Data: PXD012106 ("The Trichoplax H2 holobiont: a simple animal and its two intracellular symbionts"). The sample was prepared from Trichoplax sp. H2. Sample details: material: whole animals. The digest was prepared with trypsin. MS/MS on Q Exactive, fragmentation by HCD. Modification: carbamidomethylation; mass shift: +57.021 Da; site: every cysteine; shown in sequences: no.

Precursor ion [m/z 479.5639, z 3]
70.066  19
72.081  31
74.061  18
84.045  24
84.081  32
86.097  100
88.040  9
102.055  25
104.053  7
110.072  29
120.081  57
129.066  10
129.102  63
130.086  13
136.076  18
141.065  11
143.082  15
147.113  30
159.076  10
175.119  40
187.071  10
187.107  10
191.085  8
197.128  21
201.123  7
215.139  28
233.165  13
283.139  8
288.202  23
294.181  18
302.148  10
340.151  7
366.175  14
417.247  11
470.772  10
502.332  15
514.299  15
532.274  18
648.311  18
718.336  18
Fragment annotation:
* 175.119 = y1
* 288.202 = y2
* 417.247 = y3
* 532.274 = y4
* 718.336 = y6
* 366.175 = b3
* 648.311 = b6
* 201.123 = a2
* 283.139 = int. PNA
* 70.066 = imm P
* 84.045 = imm E-H2O
* 86.097 = imm L/I
* 88.040 = imm D
* 102.055 = imm E
* 110.072 = imm H
Peptide candidates:
#1 IDHPNAAGEDEIR, 99%
Mods: none | Theoretical neutral mass: 1435.6692 Da | Mass error: +0.5 ppm | Share of listed intensity explained: 43% | Bond coverage: 7 of 12 | Source protein: small monomeric GTPase (TRIADDRAFT_63191, B3RI97) | Position in protein: 131-143